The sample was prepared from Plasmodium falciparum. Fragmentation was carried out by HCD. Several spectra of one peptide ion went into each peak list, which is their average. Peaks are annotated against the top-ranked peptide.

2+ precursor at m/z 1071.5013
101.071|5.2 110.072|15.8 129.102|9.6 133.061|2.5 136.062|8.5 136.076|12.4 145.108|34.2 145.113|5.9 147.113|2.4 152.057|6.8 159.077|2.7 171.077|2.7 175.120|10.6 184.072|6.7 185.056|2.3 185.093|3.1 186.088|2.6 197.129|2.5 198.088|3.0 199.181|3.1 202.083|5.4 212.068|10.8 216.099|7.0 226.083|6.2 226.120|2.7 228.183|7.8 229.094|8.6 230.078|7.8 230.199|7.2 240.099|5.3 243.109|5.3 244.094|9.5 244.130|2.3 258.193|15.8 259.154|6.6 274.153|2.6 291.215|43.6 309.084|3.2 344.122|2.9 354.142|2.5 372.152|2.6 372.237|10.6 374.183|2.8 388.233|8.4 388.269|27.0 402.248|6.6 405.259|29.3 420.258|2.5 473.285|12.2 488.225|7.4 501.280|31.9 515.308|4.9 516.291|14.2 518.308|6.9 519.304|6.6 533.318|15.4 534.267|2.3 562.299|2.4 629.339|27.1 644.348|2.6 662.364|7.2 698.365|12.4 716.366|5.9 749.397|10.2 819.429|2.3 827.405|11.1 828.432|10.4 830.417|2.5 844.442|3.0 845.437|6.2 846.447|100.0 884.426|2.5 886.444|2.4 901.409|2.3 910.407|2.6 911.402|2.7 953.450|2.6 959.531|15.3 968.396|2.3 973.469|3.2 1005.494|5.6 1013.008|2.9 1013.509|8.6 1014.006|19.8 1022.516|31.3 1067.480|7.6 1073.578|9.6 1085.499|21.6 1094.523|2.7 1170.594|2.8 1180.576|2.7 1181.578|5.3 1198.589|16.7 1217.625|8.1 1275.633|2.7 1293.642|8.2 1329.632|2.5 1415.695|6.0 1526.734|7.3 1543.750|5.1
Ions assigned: {"immonium Q": 101.07, "whole tag": 145.11, "internal-SN-H2O": 184.07, "internal-PS": 185.09, "internal-SN": 202.08, "internal-NE-CO": 216.10, "internal-NE-H2O": 226.08, "a1": 230.20, "internal-QN": 243.11, "internal-NE": 244.09, "b1": 258.19, "y1": 291.22, "internal-NEQ-H2O": 354.14, "internal-NEQ": 372.15, "b2": 372.24, "y2-NH3": 388.23, "y2": 405.26, "a3": 473.29, "b3": 501.28, "y3-H2O": 515.31, "y3-NH3": 516.29, "y3": 533.32, "b4": 629.34, "y4-H2O": 644.35, "y4": 662.36, "b5-H3PO4": 698.37, "y5": 749.40, "b6-H3PO4": 827.41, "y6-H2O": 828.43, "y6": 846.45, "b7-H3PO4": 884.43, "y7": 959.53, "p-H3PO4^2+": 1022.52, "y8": 1073.58, "b9-H3PO4": 1085.50, "b10-H3PO4": 1198.59, "y10": 1217.63, "y11-NH3": 1329.63, "y12-H3PO4": 1415.70, "y13-H3PO4": 1543.75}
Assignment: [+144.1021]-INEQS[+79.9663]EGSNLPSEQNK[+144.1021]
ID confidence: 55%
Next best: [+144.1021]-INEQSEGS[+79.9663]NLPSEQNK[+144.1021] (45%)